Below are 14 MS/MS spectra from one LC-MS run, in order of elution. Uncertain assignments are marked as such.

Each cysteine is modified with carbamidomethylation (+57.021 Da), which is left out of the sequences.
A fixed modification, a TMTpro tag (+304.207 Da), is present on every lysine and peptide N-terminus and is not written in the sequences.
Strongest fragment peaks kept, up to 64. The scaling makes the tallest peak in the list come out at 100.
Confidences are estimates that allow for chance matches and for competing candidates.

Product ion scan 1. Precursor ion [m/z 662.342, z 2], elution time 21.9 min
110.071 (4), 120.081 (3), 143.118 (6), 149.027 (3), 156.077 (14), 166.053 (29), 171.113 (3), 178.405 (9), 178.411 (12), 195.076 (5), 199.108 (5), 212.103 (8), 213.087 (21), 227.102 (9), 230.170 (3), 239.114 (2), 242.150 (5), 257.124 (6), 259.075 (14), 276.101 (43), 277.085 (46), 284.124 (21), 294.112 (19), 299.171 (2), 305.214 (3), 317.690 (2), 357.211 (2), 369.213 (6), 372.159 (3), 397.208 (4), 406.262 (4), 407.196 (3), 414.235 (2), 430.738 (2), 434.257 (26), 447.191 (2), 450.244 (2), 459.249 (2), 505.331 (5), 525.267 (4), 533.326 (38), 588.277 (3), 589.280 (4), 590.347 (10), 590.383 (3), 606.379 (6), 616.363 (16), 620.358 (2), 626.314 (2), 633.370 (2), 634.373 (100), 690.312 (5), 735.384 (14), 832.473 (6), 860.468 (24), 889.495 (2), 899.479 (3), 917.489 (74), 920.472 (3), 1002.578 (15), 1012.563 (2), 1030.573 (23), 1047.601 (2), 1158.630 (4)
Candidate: EVTPEGLQM(ox)
How sure: 0.99
Elemental formula: C50[13C]7H95N11[15N]2O20S
Calculated monoisotopic mass: 1322.6713 Da
Bonds covered: 7 of 8
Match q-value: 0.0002
Cleavage: one end was not made by the enzyme
Explained peaks:
634.373: b3
917.489: b6
277.085: y2-17
276.101: y2-18
533.326: b2
166.053: y1
434.257: b1
860.468: b5
1030.573: b7
284.124: int. PEG
294.112: y2
616.363: b3-18
1002.578: a7
227.102: int. PE
143.118: int. GL-28
832.473: a5
606.379: a3
242.150: int. LQ
505.331: a2
690.312: y6
199.108: int. TP
525.267: int. PEGLQ
1158.630: b8
397.208: int. PEGL
406.262: a1
899.479: b6-18
171.113: int. GL
407.196: y3
305.214: cleaved tag
1012.563: b7-18
299.171: int. GLQ
626.314: y6-64
447.191: y4-17
889.495: a6

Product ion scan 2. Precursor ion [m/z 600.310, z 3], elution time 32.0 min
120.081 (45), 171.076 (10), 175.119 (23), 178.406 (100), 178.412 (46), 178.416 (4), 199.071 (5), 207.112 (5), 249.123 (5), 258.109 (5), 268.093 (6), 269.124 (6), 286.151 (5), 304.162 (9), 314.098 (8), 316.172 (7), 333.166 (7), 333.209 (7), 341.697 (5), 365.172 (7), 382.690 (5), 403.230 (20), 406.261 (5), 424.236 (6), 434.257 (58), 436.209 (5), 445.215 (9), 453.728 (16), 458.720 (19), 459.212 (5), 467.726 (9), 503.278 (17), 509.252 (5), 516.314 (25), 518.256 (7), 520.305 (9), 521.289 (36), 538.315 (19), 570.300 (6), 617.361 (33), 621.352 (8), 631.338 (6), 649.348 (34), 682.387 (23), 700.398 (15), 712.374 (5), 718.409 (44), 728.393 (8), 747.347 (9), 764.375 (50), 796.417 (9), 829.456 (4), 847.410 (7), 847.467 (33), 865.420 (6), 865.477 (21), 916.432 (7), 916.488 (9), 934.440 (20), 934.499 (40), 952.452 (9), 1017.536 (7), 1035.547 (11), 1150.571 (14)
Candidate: ESQDTS(-h2o)FTTLVER
How sure: 0.55
Lower-ranked matches: ESQDTSFT(-h2o)TLVER, 0.35
The peaks do not settle the modification site.
Explained peaks (top candidate):
434.257: b1
764.375: b4
120.081: immonium F
718.409: y6
934.499: y8
521.289: b2
649.348: b3
617.361: y5
847.467: y7-18
516.314: y4
175.119: y1
865.477: y7
403.230: y3
934.440: b6
503.278: b2-18
700.398: y6-18
1150.571: y10
1035.547: y9
171.076: int. TS(-h2o)
916.488: y8-18
304.162: y2
747.347: b4-17
621.352: a3
847.410: b5-18
1017.536: y9-18
916.432: b6-18
631.338: b3-18
424.236: y7-18^2
865.420: b5
249.123: int. FT
286.151: y2-18
406.261: a1

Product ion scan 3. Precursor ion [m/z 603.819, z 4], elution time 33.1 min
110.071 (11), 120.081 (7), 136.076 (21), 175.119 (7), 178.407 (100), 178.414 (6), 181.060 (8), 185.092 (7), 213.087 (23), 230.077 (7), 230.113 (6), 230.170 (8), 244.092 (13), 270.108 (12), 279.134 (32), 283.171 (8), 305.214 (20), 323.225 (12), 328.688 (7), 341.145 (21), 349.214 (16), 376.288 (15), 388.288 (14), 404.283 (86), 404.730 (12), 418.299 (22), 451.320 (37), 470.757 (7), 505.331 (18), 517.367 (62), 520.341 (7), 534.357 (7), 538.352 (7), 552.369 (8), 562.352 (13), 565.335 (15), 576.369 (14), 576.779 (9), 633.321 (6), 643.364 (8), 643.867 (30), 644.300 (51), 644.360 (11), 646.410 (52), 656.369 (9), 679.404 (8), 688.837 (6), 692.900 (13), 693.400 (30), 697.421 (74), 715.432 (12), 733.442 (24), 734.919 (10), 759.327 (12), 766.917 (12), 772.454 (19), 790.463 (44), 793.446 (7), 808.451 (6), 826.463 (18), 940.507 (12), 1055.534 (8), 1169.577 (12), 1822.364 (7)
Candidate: VIESGPDQLNDNEYT(-h2o)K
How sure: 0.80
Explained peaks:
404.283: b1
697.421: y3
517.367: b2
646.410: b3
790.463: b5
451.320: y1
733.442: b4
213.087: int. PD
136.076: immonium Y
341.145: int. PDQ
305.214: cleaved tag
772.454: b5-18
826.463: y4
349.214: y3^2
376.288: a1
244.092: int. DQ
270.108: int. GPD
940.507: y5
404.730: y4-18^2
1169.577: y7
715.432: b4-18
576.779: y7-17^2
679.404: y3-18
1055.534: y6
534.357: y2
230.077: int. ND
470.757: y5^2
185.092: int. PD-28
808.451: y4-18
633.321: y8-17^2

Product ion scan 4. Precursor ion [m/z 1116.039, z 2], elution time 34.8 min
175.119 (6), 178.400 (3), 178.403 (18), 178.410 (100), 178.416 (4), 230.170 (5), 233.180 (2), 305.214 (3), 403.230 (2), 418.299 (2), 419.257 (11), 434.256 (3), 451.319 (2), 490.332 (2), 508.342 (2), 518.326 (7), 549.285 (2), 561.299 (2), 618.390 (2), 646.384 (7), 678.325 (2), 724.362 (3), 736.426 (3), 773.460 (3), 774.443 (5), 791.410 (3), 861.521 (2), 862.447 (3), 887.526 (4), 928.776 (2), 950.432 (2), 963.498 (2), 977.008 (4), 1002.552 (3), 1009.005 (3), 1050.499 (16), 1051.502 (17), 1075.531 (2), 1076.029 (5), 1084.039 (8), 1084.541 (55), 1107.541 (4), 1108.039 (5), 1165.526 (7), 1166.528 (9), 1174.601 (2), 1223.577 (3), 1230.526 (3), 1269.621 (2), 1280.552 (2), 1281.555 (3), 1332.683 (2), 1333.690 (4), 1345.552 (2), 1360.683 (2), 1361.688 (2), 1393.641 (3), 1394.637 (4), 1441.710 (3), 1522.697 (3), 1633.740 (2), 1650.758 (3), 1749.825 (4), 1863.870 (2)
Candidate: NVQQIDDGWM(ox)YGTVER
How sure: 0.90
Elemental formula: C90[13C]7H148N24[15N]2O32S
Calculated monoisotopic mass: 2230.0649 Da
Bonds covered: 12 of 15
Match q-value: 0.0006
Cleavage: one end was not made by the enzyme
Explained peaks:
1051.502: y9-64 isotope
1050.499: y9-64
419.257: b1
1166.528: y10-64 isotope
1084.039: precursor-64^2
1165.526: y10-64
646.384: b3
518.326: b2
175.119: y1
774.443: b4
1394.637: y12-64 isotope
887.526: b5
1281.555: y11-64 isotope
1002.552: b6
724.362: y6
305.214: cleaved tag
1393.641: y12-64
1361.688: b9 isotope
1332.683: a9
1280.552: y11-64
561.299: y5
1360.683: b9
490.332: a2
403.230: y3
618.390: a3
1174.601: b8

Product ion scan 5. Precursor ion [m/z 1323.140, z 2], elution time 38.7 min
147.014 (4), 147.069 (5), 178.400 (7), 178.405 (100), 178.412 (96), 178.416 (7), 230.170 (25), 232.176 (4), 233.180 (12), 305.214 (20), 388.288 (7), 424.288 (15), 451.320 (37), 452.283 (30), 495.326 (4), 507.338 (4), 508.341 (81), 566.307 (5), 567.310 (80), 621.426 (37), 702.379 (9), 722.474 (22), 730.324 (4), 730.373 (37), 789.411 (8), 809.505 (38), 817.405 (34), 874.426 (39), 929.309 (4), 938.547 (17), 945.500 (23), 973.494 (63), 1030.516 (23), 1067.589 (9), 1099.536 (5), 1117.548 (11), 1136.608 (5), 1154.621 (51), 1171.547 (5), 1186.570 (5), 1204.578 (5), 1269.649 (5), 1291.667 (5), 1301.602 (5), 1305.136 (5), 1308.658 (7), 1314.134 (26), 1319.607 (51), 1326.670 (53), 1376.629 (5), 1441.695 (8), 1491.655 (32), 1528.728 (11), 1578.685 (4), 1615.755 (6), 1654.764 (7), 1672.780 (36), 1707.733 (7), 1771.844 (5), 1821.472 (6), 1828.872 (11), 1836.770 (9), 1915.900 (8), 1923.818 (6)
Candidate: FDYSGVGSSDGN(deam)SEESTLGK
How sure: 0.99
Elemental formula: C100[13C]14H175N23[15N]4O44
Calculated monoisotopic mass: 2644.2637 Da
Bonds covered: 19 of 19
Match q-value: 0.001
Explained peaks:
508.341: y2
567.310: b2
973.494: b6
1326.670: y10
1154.621: y8
1319.607: b10
874.426: b5
809.505: y5
730.373: b3
451.320: y1
621.426: y3
1672.780: y14
817.405: b4
1491.655: b12
452.283: b1
1314.134: precursor-18^2
945.500: a6
1030.516: b7
722.474: y4
305.214: cleaved tag
938.547: y6
424.288: a1
1528.728: y12
1117.548: b8
1828.872: y16
1836.770: b15
702.379: a3
1067.589: y7
1441.695: y11
1915.900: y17
789.411: a4
1308.658: y10-18
1707.733: b14
1654.764: y14-18
1615.755: y13
1923.818: b16
1301.602: b10-18
1269.649: y9
1136.608: y8-18
1186.570: b9-18
1204.578: b9
1099.536: b8-18
1771.844: y15
1376.629: b11
1578.685: b13

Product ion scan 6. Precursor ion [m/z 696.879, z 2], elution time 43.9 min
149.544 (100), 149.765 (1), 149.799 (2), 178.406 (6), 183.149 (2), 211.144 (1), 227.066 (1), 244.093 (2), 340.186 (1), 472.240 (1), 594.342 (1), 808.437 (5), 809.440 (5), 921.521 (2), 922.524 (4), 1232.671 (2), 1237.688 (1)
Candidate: TSTVDLPIEN
How sure: 0.80
Explained peaks:
808.437: b5
244.093: y2-18
921.521: b6
472.240: y4
594.342: b3

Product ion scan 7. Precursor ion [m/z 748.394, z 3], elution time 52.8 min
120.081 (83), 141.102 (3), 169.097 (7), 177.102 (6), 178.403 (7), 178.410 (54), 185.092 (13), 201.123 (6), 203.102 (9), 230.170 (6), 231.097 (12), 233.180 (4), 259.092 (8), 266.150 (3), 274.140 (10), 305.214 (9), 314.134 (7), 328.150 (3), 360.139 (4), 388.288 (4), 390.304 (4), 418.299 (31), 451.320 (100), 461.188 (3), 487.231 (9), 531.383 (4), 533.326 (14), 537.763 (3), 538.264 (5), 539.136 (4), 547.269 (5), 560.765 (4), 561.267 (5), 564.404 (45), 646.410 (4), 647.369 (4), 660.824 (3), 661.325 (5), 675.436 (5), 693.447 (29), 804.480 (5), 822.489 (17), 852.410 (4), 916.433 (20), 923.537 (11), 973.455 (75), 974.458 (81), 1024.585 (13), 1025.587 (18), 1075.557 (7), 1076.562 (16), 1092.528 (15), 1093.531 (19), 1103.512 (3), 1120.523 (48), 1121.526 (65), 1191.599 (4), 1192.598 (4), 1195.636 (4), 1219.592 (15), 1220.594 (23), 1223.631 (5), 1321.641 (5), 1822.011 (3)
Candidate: IDNDGD(-h2o)GFVTTEELK
How sure: 0.45
Lower-ranked matches: IDND(-h2o)GDGFVTTEELK, 0.45
The peaks do not settle the modification site.
Explained peaks (top candidate):
451.320: y1
120.081: immonium F
974.458: b7 isotope
973.455: b7
1121.526: b8 isotope
1120.523: b8
564.404: y2
418.299: b1
693.447: y3
916.433: b6
1093.531: a8 isotope
822.489: y4
1219.592: b9
1092.528: a8
533.326: b2
1024.585: y6
185.092: int. TT-18
231.097: int. TE
923.537: y5
203.102: int. TT
305.214: cleaved tag
259.092: int. EE
201.123: int. VT
675.436: y3-18
804.480: y4-18
1192.598: a9 isotope
647.369: b3
360.139: int. TEE
390.304: a1
1191.599: a9
461.188: int. TTEE

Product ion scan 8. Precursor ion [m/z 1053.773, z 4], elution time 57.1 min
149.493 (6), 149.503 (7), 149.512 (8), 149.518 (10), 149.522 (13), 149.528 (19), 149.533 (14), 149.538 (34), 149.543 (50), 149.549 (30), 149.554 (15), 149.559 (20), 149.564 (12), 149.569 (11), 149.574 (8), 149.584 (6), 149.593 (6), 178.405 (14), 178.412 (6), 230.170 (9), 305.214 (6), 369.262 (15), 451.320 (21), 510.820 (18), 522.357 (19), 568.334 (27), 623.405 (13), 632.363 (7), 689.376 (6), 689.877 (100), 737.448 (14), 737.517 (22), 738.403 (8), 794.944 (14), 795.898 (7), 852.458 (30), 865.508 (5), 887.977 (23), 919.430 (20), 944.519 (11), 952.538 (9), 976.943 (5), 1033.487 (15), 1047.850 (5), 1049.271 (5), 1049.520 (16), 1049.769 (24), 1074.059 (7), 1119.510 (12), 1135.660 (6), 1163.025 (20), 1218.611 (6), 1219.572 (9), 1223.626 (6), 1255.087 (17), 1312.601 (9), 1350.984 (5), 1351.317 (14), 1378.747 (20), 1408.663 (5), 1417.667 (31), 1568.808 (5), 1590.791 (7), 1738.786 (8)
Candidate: no confident match

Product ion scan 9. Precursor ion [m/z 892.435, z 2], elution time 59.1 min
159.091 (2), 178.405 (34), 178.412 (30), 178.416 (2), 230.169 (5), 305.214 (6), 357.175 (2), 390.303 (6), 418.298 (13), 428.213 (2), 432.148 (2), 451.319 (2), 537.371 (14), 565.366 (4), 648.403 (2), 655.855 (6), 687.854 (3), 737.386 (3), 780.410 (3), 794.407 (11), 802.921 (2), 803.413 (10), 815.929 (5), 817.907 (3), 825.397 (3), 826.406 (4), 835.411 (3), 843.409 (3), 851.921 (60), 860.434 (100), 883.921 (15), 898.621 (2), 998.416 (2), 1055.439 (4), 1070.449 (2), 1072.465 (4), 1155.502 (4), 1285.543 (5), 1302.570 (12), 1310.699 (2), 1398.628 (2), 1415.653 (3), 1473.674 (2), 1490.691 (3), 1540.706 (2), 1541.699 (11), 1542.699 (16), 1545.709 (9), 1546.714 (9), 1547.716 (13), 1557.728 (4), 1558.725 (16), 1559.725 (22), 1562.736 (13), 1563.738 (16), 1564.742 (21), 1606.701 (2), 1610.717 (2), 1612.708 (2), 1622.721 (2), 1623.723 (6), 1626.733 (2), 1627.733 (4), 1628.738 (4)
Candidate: not identified

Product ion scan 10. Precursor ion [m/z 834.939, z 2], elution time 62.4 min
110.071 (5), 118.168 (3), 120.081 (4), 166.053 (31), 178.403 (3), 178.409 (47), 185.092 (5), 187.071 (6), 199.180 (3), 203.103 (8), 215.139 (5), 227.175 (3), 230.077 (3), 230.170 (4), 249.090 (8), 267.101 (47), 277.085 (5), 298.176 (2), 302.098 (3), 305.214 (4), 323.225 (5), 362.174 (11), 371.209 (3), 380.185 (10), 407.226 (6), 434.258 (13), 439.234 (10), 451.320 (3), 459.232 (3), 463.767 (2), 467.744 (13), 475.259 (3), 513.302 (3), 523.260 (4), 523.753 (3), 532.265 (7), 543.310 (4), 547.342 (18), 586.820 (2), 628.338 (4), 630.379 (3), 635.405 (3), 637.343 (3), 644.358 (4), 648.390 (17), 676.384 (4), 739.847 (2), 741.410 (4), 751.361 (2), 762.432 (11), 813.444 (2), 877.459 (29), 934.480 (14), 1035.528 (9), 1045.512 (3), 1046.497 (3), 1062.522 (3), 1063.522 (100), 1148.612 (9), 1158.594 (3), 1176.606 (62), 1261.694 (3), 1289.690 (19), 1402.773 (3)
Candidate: ELTNDGELILTM(ox)
How sure: 0.99
Elemental formula: C65[13C]7H122N14[15N]2O26S
Calculated monoisotopic mass: 1667.8612 Da
Bonds covered: 11 of 11
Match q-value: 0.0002
Cleavage: one end was not made by the enzyme
Explained peaks:
1063.522: b7
1176.606: b8
267.101: y2
166.053: y1
877.459: b5
1289.690: b9
547.342: b2
648.390: b3
934.480: b6
434.258: b1
362.174: y3-18
762.432: b4
380.185: y3
1035.528: a7
1148.612: a8
249.090: y2-18
203.103: y2-64
187.071: int. GE
215.139: int. LT
305.214: cleaved tag
1046.497: b7-17
199.180: int. LI-28
1261.694: a9
302.098: int. DGE
1045.512: b7-18
1158.594: b8-18
1402.773: b10
475.259: y4-18
227.175: int. LI
630.379: b3-18
230.077: int. ND

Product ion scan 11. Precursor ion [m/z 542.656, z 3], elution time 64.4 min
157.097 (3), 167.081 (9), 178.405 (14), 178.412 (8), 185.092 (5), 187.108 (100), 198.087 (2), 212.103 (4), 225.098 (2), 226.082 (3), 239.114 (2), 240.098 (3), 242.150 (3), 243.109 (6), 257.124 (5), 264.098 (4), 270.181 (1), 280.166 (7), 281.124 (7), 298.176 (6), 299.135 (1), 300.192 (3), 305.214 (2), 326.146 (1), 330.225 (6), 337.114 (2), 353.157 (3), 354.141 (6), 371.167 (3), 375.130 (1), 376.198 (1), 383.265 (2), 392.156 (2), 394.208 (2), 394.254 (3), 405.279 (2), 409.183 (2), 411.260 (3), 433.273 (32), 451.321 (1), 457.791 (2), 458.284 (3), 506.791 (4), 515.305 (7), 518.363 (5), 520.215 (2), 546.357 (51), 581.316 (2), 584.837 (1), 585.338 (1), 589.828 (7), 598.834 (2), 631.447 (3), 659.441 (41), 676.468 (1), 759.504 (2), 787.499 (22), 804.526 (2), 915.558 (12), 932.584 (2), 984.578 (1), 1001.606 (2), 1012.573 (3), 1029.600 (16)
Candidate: QIIQQNPSLLPA
How sure: 0.99
Elemental formula: C67[13C]7H125N17[15N]2O21
Calculated monoisotopic mass: 1624.9473 Da
Bonds covered: 8 of 11
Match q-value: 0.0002
Cleavage: one end was not made by the enzyme
Explained peaks:
187.108: y2
546.357: b2
659.441: b3
433.273: b1
787.499: b4
1029.600: b6
915.558: b5
167.081: int. PS-18
280.166: int. PSL-18
281.124: int. NPS-18
243.109: int. QN
298.176: int. PSL
518.363: a2
257.124: int. QQ
185.092: int. PS
212.103: int. NP
1012.573: b6-17
157.097: int. PS-28
631.447: a3
371.167: int. QQN
300.192: y3
242.150: int. IQ
411.260: int. PSLL
1001.606: a6
759.504: a4
305.214: cleaved tag
405.279: a1
299.135: int. NPS

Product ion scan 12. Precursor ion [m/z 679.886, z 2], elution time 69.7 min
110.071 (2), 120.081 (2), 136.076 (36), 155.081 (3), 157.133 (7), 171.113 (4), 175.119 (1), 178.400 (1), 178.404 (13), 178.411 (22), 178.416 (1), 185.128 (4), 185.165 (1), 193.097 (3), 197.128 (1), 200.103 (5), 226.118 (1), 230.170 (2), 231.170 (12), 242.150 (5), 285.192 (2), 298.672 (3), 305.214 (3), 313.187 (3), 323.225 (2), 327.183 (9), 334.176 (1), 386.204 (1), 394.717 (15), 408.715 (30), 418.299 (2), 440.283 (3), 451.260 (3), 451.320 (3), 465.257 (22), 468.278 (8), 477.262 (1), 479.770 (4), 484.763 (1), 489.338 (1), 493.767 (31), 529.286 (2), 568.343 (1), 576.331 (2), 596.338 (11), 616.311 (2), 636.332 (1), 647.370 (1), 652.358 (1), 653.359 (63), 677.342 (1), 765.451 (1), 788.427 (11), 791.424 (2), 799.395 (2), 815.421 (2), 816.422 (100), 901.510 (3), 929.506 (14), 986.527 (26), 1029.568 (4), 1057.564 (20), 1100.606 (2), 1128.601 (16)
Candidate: YQGYIGAALV
How sure: 0.99
Elemental formula: C58[13C]7H100N12[15N]2O17
Calculated monoisotopic mass: 1357.7566 Da
Bonds covered: 8 of 9
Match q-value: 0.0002
Cleavage: one end was not made by the enzyme
Explained peaks:
816.422: b4
653.359: b3
136.076: immonium Y
986.527: b6
1057.564: b7
1128.601: b8
929.506: b5
231.170: y2
788.427: a4
596.338: b2
468.278: b1
157.133: int. AL-28
200.103: int. GAA
242.150: int. IGA
171.113: int. IG
1029.568: a7
185.128: int. AL
313.187: int. IGAA
440.283: a1
305.214: cleaved tag
901.510: a5
799.395: b4-17
1100.606: a8
334.176: int. GYI
636.332: b3-17
568.343: a2

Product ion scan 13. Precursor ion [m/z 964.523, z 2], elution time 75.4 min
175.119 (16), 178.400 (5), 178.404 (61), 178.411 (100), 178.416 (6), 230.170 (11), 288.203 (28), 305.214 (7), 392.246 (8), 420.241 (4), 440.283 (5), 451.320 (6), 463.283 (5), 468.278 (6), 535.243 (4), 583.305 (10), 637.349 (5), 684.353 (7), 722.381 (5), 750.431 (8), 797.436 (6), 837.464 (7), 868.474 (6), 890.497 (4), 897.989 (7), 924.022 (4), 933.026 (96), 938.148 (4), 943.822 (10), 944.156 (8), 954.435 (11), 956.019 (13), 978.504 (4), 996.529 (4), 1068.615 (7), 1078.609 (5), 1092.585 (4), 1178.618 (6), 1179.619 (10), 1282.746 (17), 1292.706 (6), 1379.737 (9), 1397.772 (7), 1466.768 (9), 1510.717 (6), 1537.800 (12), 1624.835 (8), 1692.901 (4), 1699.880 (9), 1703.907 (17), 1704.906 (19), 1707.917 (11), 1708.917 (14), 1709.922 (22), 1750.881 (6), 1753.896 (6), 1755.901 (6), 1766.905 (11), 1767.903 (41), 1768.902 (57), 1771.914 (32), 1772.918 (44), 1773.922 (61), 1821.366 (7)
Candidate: SASSLSLQQAFSELR
How sure: 0.90
Elemental formula: C77[13C]7H139N21[15N]2O28
Calculated monoisotopic mass: 1927.0335 Da
Bonds covered: 10 of 14
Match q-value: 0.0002
Cleavage: one end was not made by the enzyme
Explained peaks:
288.203: y2
175.119: y1
956.019: precursor-17^2
750.431: b5
392.246: b1
305.214: cleaved tag
837.464: b6
1178.618: y10
1078.609: b8
637.349: b4
722.381: y6
463.283: b2
978.504: y8

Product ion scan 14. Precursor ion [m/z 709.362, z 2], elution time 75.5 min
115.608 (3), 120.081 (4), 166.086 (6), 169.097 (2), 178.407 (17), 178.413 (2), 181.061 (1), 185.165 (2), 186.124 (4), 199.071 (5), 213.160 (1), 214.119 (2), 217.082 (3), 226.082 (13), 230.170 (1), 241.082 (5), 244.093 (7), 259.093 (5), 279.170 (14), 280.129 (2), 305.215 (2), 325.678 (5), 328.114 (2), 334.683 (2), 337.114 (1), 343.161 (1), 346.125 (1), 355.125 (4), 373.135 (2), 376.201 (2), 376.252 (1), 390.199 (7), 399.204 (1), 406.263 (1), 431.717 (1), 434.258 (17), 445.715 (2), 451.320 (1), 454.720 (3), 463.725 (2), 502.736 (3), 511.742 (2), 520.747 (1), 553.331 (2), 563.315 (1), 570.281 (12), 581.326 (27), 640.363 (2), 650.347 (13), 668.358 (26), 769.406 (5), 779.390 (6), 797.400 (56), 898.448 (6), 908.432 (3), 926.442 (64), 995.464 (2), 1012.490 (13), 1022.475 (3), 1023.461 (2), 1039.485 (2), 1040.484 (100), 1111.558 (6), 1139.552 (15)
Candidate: EFSEENVLF
How sure: 0.99
Elemental formula: C59[13C]7H97N11[15N]2O21
Calculated monoisotopic mass: 1416.7098 Da
Bonds covered: 8 of 8
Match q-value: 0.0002
Cleavage: one end was not made by the enzyme
Explained peaks:
1040.484: b6
926.442: b5
797.400: b4
581.326: b2
668.358: b3
434.258: b1
1139.552: b7
279.170: y2
226.082: int. EN-18
1012.490: a6
650.347: b3-18
244.093: int. EN
779.390: b4-18
1111.558: a7
898.448: a5
166.086: y1
259.093: int. EE
199.071: int. SE-18
769.406: a4
241.082: int. EE-18
355.125: int. EEN-18
186.124: int. NV-28
120.081: immonium F
1022.475: b6-18
908.432: b5-18
217.082: int. SE
1023.461: b6-17
185.165: int. VL-28
553.331: a2
373.135: int. EEN
214.119: int. NV
640.363: a3
328.114: int. SEE-18
305.215: cleaved tag
213.160: int. VL
346.125: int. SEE
563.315: b2-18
406.263: a1
343.161: int. ENV

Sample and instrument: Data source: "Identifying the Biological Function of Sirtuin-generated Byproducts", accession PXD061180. The sample was sourced from Homo sapiens. HCT116 NP-40 lysates treated 30 min with 1 mM metabolite or water, heated 48-58 °C, soluble fraction pooled, SP3 trypsin/LysC digestion, TMTpro labelling, basic RP fractionation (12 fractions), nanoLC-MS/MS on Orbitrap Fusion Lumos, HCD MS2. Sample conditions: strain: HCT116; material: cell lysate; extract: soluble fraction after 48-58 °C heat gradient; multiplexed treatments: water control, O-acetyl-ADP-ribose, ADP-ribose, nicotinamide, NAD, AMP (1 mM each). The protease used was trypsin. Spectra from Orbitrap Fusion Lumos, fragmentation method HCD.